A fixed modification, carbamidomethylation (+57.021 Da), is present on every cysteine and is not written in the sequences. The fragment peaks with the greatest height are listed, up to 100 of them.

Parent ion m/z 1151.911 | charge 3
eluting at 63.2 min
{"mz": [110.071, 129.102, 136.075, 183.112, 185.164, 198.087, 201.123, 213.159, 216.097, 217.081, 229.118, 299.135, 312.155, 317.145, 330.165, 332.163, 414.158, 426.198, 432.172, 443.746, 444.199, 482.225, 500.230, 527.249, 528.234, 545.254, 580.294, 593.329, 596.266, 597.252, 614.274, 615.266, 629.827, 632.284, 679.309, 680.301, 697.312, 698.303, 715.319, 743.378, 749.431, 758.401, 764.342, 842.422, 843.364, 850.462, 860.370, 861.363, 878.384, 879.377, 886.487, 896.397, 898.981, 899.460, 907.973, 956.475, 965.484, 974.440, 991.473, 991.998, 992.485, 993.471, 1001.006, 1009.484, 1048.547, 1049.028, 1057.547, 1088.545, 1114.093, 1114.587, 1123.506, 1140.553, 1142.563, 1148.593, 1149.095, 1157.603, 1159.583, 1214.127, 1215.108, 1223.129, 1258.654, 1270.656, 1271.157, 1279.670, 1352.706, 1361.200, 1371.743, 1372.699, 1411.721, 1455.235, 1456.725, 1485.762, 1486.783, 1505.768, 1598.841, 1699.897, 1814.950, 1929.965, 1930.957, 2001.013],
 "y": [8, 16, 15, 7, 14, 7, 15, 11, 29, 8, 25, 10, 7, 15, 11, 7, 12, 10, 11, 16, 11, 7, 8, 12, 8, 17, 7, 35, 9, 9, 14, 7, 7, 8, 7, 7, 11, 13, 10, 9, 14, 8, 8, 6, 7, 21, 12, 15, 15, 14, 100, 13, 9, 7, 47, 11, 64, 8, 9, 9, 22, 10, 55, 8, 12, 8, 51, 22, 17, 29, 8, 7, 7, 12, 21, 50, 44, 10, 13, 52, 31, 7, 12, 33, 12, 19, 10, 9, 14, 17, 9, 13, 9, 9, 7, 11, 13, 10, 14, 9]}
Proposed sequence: LDTNTSTYLMSLLAN[Deamidated]DTLNIVASDHRPFTTK, probability 99%
Monoisotopic mass: 3452.7134 Da
Matched intensity: 84%
Cleavages seen: 23 of 30
Neutral mass: 3452.711 Da
Order not fixed by the main ion series: L1-D2, T17-L18, S23-D24, P27-K31
Ions assigned: 110.071 [Imm-H], 129.102 [y_1-H2O], 136.075 [Imm-Y], 185.164 [internal IV-CO], 198.087 [internal TN-H2O], 201.123 [a_2], 213.159 [internal IV], 216.097 [internal TN], 217.081 [internal DT], 229.118 [b_2], 299.135 [internal TNT-H2O], 312.155 [b_3-H2O], 317.145 [internal TNT], 330.165 [b_3], 332.163 [internal LMS], 426.198 [b_4-H2O], 432.172 [internal DTNT], 443.746 [y_7^2+], 527.249 [b_5-H2O], 528.234 [b_5-NH3], 545.254 [b_5], 580.294 [y_10^2+], 593.329 [y_5], 614.274 [b_6-H2O], 615.266 [b_6-NH3], 629.827 [y_11^2+], 632.284 [b_6], 715.319 [b_7-H2O], 749.431 [y_6], 850.462 [y_15^2+], 878.384 [b_8-H2O], 879.377 [b_8-NH3], 886.487 [y_7], 896.397 [b_8], 899.460 [y_16-NH3^2+], 907.973 [y_16^2+], 956.475 [y_17-H2O^2+], 965.484 [y_17^2+], 991.473 [b_9-H2O], 991.998 [y_18-H2O^2+], 992.485 [y_18-NH3^2+], 1001.006 [y_18^2+], 1009.484 [b_9], 1048.547 [y_19-H2O^2+], 1049.028 [y_19-NH3^2+], 1057.547 [y_19^2+], 1088.545 [y_9], 1114.093 [y_20^2+], 1114.587 [y_20^2+ 13C], 1123.506 [b_10-NH3], 1142.563 [y_10-NH3], 1148.593 [y_21-H2O^2+], 1149.095 [y_21-NH3^2+], 1157.603 [y_21^2+], 1159.583 [y_10], 1214.127 [y_22-H2O^2+], 1223.129 [y_22^2+], 1258.654 [y_11], 1270.656 [y_23-H2O^2+], 1271.157 [y_23-NH3^2+], 1279.670 [y_23^2+], 1361.200 [y_24^2+], 1371.743 [y_12], 1411.721 [y_25^2+], 1455.235 [y_26^2+], 1485.762 [y_13], 1505.768 [y_27^2+], 1699.897 [y_15], 1814.950 [y_16], 1929.965 [y_17], 1930.957 [y_17 13C], 2001.013 [y_18]

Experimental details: Source organism: Homo sapiens. Enzyme: trypsin. Fragmentation was carried out by HCD.